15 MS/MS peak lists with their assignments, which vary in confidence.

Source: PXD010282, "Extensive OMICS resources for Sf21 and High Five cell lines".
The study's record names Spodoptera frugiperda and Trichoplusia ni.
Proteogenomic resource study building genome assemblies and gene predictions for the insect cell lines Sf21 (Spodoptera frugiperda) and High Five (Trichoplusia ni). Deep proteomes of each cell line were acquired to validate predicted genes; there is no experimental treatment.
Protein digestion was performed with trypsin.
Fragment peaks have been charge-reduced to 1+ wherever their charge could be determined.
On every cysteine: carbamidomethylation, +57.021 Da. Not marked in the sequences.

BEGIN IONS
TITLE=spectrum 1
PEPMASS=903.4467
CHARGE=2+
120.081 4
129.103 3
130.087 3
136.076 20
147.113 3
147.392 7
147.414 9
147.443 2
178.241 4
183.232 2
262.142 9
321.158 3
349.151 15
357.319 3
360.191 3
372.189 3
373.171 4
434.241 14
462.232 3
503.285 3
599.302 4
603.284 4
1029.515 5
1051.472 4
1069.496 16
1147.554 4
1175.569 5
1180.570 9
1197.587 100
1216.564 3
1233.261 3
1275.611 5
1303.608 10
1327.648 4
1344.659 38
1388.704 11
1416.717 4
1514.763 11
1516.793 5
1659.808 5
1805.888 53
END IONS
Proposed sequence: no peptide assigned

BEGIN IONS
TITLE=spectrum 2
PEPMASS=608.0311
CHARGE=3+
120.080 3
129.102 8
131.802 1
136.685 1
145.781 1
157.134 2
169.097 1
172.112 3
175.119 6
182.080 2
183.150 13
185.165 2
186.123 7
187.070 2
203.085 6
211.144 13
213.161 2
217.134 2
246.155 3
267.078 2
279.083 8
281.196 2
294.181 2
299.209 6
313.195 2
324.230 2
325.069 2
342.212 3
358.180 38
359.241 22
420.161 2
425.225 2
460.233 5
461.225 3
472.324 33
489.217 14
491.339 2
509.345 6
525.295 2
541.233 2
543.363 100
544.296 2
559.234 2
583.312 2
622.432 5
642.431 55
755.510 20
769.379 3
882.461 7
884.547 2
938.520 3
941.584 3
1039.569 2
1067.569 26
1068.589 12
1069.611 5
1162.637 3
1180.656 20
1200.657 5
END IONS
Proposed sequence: GKLPIIN(+0.98)GSGELVALIAR - 0.95
Elemental formula: C82H144N22O24
Precursor mass error: -0.5 ppm
Matched peaks: 169.097 [b2-NH3], 175.119 [y1], 183.150 [internal LP-CO], 185.165 [internal LV-CO], 186.123 [b2], 187.070 [internal GE], 211.144 [internal LP], 213.161 [internal LV], 246.155 [y2], 281.196 [b3-H2O], 299.209 [b3], 324.230 [internal LPI], 342.212 [y3-NH3], 359.241 [y3], 472.324 [y4], 491.339 [b5-H2O], 509.345 [b5], 543.363 [y5], 583.312 [internal PIIN(+0.98)GS], 622.432 [b6], 642.431 [y6], 755.510 [y7], 884.547 [y8], 938.520 [b10], 941.584 [y9], 1067.569 [b11], 1068.589 [y11-NH3], 1162.637 [b12-H2O], 1180.656 [b12], 1200.657 [y12]

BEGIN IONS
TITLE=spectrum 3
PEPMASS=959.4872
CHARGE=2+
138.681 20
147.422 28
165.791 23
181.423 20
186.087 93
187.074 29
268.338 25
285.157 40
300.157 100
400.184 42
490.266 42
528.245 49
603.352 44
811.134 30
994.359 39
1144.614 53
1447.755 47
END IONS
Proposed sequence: (+43.01)-AAVDAGFVANDLQIGQTGK - 0.40
Matched peaks: 186.087 [b2], 187.074 [internal DA], 285.157 [b3], 400.184 [b4], 490.266 [y5], 528.245 [b6], 603.352 [y6], 1144.614 [y11], 1447.755 [y14]

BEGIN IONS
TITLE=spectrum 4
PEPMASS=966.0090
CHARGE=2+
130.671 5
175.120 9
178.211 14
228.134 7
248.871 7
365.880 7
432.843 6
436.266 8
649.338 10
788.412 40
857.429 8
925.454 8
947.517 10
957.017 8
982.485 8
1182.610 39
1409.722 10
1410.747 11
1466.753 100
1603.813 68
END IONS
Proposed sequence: INVHGGAVSLGHPIGMSGAR isolated at M+1 - 0.90; VNIHGGAVSLGHPIGMSGAR isolated at M+1 - 0.05
Elemental formula: C82H136N28O24S
Matched peaks, taking the likeliest candidate: 175.120 [y1], 228.134 [b2], 649.338 [b7], 788.412 [y8], 925.454 [y9], 982.485 [y10], 1182.610 [y12], 1409.722 [y15], 1466.753 [y16], 1603.813 [y17]

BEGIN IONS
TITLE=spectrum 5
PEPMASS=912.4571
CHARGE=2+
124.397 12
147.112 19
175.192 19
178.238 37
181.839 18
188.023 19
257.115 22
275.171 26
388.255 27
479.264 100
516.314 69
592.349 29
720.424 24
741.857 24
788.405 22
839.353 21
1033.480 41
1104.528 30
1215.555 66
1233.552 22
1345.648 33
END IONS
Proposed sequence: EIVHLQAGQCGN(+0.98)QIGAK - 0.90
Elemental formula: C76H126N24O26S
Precursor mass error: +0.0 ppm
Matched peaks: 147.112 [y1], 275.171 [y3], 388.255 [y4], 479.264 [b4], 516.314 [y5], 592.349 [b5], 741.857 [y14++], 1033.480 [y10], 1104.528 [y11], 1215.555 [y12-NH3], 1345.648 [y13]

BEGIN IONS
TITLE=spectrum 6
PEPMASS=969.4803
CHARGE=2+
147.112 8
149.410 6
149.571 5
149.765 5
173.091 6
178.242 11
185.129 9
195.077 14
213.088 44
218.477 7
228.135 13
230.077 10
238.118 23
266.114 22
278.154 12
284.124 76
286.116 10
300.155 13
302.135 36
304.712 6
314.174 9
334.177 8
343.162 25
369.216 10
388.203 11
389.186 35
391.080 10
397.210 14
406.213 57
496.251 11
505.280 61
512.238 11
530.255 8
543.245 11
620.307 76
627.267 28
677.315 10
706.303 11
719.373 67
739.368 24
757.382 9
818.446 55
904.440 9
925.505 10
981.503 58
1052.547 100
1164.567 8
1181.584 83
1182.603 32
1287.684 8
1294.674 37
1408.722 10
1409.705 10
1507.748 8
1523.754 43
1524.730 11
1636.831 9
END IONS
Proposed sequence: ETALN(+0.98)NLEAYVVDVQMK - 0.85; ETALNN(+0.98)LEAYVVDVQMK - 0.15
Elemental formula: C84H136N20O30S
Precursor mass error: +0.4 ppm
Matched peaks, taking the likeliest candidate: 147.112 [y1], 173.091 [internal TA], 185.129 [internal AL], 213.088 [b2-H2O], 228.135 [internal NL], 230.077 [internal N(+0.98)N], 278.154 [y2], 284.124 [b3-H2O], 300.155 [internal ALN(+0.98)], 302.135 [b3], 314.174 [internal LEA], 334.177 [internal AYV], 343.162 [internal LN(+0.98)N], 388.203 [y3-H2O], 389.186 [y3-NH3], 397.210 [b4-H2O], 406.213 [y3], 505.280 [y4], 512.238 [b5-H2O], 530.255 [b5], 620.307 [y5], 627.267 [b6-NH3], 719.373 [y6], 739.368 [b7-H2O], 757.382 [b7], 818.446 [y7], 981.503 [y8], 1052.547 [y9], 1164.567 [y10-NH3], 1181.584 [y10], 1294.674 [y11], 1408.722 [y12], 1523.754 [y13], 1636.831 [y14]

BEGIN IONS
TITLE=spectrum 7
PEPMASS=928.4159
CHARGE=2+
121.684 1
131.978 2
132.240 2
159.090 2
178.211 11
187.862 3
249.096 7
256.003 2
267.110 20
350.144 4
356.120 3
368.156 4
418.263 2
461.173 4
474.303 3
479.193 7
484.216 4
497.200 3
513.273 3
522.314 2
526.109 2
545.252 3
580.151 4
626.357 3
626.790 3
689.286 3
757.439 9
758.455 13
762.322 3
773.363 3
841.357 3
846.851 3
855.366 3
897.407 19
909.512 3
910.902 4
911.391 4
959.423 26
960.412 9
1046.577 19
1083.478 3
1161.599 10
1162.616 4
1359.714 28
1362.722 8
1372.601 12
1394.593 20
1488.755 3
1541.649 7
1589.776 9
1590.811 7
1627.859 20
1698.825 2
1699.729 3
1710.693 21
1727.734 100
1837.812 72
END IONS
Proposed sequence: RMGAEVEADQLGDEWK + a sodium ion in place of a proton (+21.982 Da) (site open) - 0.40
Matched peaks: 159.090 [immonium W], 484.216 [y3], 545.252 [b5], 762.322 [b14++], 773.363 [b7], 841.357 [y15-H2O++], 846.851 [b15-NH3++], 855.366 [b15++], 897.407 [y7], 959.423 [b9], 1083.478 [y9], 1372.601 [b13], 1699.729 [y15]

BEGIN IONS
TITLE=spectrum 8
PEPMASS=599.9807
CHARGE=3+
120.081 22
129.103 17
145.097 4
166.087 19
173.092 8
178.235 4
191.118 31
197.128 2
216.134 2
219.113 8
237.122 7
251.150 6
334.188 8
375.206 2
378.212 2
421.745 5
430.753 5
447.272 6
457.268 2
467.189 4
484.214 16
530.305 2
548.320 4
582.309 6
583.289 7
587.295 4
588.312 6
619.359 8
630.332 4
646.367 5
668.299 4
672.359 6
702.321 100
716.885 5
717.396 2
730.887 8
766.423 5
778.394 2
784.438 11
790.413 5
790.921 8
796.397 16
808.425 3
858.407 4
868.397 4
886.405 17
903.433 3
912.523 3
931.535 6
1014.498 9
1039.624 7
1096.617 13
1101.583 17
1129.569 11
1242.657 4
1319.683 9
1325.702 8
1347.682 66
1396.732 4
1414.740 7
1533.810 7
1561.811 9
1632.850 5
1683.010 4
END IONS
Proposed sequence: AFPRDDPSKPVHLTAF - 0.99
Elemental formula: C83H124N22O23
Precursor mass error: -0.4 ppm
Termini: one end was not made by the enzyme
Matched peaks: 120.081 [immonium F], 145.097 [internal TA-CO], 166.087 [y1], 173.092 [internal TA], 191.118 [a2], 197.128 [internal PV], 216.134 [internal SK], 219.113 [b2], 237.122 [y2], 251.150 [internal HL], 334.188 [internal PVH], 447.272 [internal PVHL], 484.214 [internal PRDD], 548.320 [internal PVHLT], 587.295 [b5], 588.312 [y5], 619.359 [internal PVHLTA], 646.367 [internal PSKPVH], 668.299 [internal PRDDPS], 702.321 [b6], 730.887 [b13++], 766.423 [y7-H2O], 784.438 [y7], 790.413 [y14++], 790.921 [y14++ 13C], 808.425 [b15-NH3++], 858.407 [a8], 868.397 [b8-H2O], 886.405 [b8], 912.523 [y8], 1014.498 [b9], 1096.617 [y10], 1319.683 [a12], 1347.682 [b12], 1533.810 [a14], 1561.811 [b14], 1632.850 [b15]

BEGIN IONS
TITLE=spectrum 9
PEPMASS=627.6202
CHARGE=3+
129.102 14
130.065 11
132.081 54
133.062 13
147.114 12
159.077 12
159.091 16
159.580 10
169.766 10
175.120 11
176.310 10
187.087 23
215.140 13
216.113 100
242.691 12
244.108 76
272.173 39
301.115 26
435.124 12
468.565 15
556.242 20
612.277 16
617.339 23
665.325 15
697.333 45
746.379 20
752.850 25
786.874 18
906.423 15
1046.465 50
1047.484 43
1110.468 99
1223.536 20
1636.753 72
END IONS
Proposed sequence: GWDQGLIGM(+15.99)CEGEQRK isolated at M+1 - 0.99
Elemental formula: C77H122N24O27S2
Matched peaks: 129.102 [y1-H2O], 147.114 [y1], 159.091 [immonium W], 216.113 [a2], 244.108 [b2], 301.115 [internal DQG], 612.277 [y10++], 617.339 [y5], 697.333 [y12++], 746.379 [y6], 752.850 [y13-NH3++], 906.423 [y7], 1046.465 [y9-CH4SO], 1110.468 [y9], 1223.536 [y10], 1636.753 [y14]

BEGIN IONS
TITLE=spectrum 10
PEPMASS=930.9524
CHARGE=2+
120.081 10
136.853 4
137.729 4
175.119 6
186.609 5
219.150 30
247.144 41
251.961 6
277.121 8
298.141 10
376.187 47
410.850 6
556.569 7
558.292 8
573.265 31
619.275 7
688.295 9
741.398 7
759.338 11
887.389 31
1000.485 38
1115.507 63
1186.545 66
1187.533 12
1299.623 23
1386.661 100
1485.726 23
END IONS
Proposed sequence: VFEVSLADLQADT(-18.01)DAER - 0.35; VFEVSLADLQADTD(-18.01)AER - 0.35; VFEVSLADLQADTDAE(-18.01)R - 0.15
Matched peaks, taking the likeliest candidate: 120.081 [immonium F], 175.119 [y1], 219.150 [a2], 247.144 [b2], 277.121 [internal FE], 376.187 [b3], 573.265 [y5], 688.295 [y6], 759.338 [y7], 887.389 [y8], 1000.485 [y9], 1115.507 [y10], 1186.545 [y11], 1299.623 [y12], 1386.661 [y13], 1485.726 [y14]

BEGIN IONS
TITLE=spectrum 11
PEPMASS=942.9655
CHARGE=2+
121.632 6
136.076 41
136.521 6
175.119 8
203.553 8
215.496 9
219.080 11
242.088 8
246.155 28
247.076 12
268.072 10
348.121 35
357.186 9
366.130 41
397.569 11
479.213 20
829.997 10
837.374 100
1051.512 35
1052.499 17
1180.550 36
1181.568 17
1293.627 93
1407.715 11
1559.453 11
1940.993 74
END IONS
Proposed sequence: DSYLILETLP(+15.99)AEYDAR - 0.70
Matched peaks: 136.076 [immonium Y], 175.119 [y1], 246.155 [y2], 348.121 [b3-H2O], 366.130 [b3], 479.213 [b4], 837.374 [y7], 1051.512 [y9], 1180.550 [y10], 1293.627 [y11]

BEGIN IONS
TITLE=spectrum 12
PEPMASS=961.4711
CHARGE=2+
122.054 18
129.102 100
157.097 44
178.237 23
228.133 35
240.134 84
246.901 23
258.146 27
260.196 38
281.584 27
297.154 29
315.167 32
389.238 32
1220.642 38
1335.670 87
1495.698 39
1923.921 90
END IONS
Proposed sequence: GVASICN(+0.98)GGGGASSIMIEKL - 0.85
Elemental formula: C79H136N22O29S2
Precursor mass error: -0.4 ppm
Matched peaks: 129.102 [a2], 157.097 [b2], 228.133 [b3], 240.134 [internal EK-H2O], 258.146 [internal EK], 260.196 [y2], 297.154 [b4-H2O], 315.167 [b4], 389.238 [y3]

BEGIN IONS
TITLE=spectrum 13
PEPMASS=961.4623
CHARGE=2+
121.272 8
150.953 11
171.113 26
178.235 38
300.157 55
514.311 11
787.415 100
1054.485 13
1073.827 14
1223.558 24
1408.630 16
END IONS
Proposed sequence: VAEITNACFEPANQMVK - 0.90
Elemental formula: C82H132N22O27S2
Precursor mass error: +1.4 ppm
Termini: one end was not made by the enzyme
Matched peaks: 171.113 [b2], 300.157 [b3], 787.415 [y7], 1223.558 [y10], 1408.630 [y12]

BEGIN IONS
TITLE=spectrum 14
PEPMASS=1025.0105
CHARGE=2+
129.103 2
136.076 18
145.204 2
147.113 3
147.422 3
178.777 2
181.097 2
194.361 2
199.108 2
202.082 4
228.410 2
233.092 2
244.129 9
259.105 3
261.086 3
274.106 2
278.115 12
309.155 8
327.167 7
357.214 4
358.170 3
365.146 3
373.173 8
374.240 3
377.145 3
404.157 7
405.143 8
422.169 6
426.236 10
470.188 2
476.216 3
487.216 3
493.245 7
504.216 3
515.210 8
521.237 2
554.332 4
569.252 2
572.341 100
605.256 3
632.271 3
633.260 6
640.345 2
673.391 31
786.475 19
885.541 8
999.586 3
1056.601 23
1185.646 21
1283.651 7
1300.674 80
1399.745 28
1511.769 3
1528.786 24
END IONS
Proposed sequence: YNSGVEVN(+0.98)EGNVLTPTQVK - 0.99
Elemental formula: C88H141N23O33
Precursor mass error: +0.1 ppm
Matched peaks: 129.103 [y1-H2O], 136.076 [immonium Y], 147.113 [y1], 181.097 [internal TP-H2O], 199.108 [internal TP], 202.082 [internal NS], 244.129 [internal SGV], 259.105 [internal NSG], 261.086 [b2-NH3], 278.115 [b2], 309.155 [internal PTQ-H2O], 327.167 [internal PTQ], 357.214 [y3-NH3], 358.170 [internal NSGV], 365.146 [b3], 373.173 [internal SGVE], 374.240 [y3], 404.157 [b4-H2O], 405.143 [b4-NH3], 422.169 [b4], 426.236 [internal PTQV], 493.245 [a5], 504.216 [b5-NH3], 521.237 [b5], 554.332 [y5-H2O], 572.341 [y5], 632.271 [b6-H2O], 633.260 [b6-NH3], 673.391 [y6], 786.475 [y7], 885.541 [y8], 999.586 [y9], 1056.601 [y10], 1185.646 [y11], 1283.651 [y12-NH3], 1300.674 [y12], 1399.745 [y13], 1511.769 [y14-NH3], 1528.786 [y14]

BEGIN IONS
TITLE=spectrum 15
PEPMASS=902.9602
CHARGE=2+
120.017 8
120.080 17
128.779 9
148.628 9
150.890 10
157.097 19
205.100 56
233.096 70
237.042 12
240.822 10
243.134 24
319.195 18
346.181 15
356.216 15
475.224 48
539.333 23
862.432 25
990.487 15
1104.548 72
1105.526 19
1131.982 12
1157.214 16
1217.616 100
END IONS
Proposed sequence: TMLELLNQLD(-18.01)GFEATK - 0.55; TMLELLNQLDGFE(-18.01)ATK - 0.25; TMLELLNQLDGFEAT(-18.01)K - 0.05
Matched peaks, taking the likeliest candidate: 120.080 [immonium F], 205.100 [a2], 233.096 [b2], 243.134 [internal LE], 319.195 [y3], 346.181 [b3], 356.216 [internal LEL], 475.224 [b4], 862.432 [y8], 990.487 [y9], 1104.548 [y10], 1217.616 [y11]